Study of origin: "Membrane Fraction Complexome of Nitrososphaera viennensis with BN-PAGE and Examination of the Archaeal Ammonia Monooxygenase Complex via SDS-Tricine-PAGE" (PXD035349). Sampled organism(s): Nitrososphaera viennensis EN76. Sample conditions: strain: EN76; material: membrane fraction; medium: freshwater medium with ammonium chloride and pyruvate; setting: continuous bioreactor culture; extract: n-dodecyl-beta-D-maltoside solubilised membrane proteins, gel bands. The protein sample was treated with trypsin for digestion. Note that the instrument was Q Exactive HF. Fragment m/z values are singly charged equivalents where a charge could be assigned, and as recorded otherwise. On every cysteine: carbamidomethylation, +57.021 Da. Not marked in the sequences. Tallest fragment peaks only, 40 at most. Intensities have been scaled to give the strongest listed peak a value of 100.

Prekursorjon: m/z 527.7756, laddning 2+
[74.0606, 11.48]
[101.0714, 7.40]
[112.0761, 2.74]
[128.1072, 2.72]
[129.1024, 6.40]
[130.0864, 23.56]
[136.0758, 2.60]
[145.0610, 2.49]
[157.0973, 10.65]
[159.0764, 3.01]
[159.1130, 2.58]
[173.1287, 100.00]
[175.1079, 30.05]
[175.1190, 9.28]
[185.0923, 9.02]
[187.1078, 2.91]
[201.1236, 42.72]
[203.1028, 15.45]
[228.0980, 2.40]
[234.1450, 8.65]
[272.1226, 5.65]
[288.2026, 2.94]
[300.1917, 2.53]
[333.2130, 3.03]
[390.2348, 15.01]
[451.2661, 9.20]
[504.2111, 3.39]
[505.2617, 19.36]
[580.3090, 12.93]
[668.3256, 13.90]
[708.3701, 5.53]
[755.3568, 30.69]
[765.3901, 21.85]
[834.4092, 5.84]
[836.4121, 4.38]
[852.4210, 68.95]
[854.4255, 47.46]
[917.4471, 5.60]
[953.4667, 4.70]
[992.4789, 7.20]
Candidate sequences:
- LSSM[+15.9949]VKAM[+15.9949]R: 0.30
Matched peaks:
173.1287,a2
854.4255,y7
201.1236,b2
175.1190,y1
836.4121,y7-H2O